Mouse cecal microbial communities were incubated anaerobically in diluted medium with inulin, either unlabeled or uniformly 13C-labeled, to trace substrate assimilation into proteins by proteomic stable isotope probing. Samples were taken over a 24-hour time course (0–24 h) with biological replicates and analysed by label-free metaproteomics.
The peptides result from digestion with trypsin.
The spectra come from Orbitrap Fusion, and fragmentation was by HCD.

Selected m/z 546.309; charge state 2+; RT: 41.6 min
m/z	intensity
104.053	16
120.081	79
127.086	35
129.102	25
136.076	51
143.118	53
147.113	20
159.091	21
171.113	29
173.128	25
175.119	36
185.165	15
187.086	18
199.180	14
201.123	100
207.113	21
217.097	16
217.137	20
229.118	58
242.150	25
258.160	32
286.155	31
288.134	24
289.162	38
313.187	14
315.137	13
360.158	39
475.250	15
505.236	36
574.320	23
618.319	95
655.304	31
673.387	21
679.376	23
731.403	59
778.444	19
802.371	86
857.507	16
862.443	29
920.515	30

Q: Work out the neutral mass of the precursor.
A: Subtract 1.00728 from the m/z and multiply the result by 2: 1090.603 Da.

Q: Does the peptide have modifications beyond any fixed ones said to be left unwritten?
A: None.

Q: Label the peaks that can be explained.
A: y1 147.11 | y5 475.25 | y6 574.32 | y7 673.39 | y9 857.51 | y1-H2O 129.10 | b2-H2O 217.10 | b3-H2O 288.13 | a2 207.11 | Imm-F 120.08

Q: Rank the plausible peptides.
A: FSALVVVGDGK
Match probability: 99%
Close rivals: nothing close

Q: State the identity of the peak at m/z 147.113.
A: The peak at m/z 147.113 is y1: the last residue (K), charge 1+.

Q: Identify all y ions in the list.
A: y1, y5, y6, y7 and y9.

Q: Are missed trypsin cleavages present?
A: No, none.